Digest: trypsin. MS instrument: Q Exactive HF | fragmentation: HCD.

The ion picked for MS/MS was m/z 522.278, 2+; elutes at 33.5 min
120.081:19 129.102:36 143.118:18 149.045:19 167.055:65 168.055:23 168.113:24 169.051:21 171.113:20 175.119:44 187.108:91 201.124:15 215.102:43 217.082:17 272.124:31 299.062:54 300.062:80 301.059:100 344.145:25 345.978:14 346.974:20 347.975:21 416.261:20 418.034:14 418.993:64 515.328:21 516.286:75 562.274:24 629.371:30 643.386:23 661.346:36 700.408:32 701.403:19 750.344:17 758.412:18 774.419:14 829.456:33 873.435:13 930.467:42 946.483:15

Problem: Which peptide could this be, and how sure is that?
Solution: IGDDGAVALGR
Estimated confidence: 0.99
Other contenders: none

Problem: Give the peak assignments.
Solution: 143.118: a2 | 171.113: b2 | 175.119: y1 | 416.261: y4 | 515.328: y5 | 643.386: y7 | 758.412: y8 | 873.435: y9 | 930.467: y10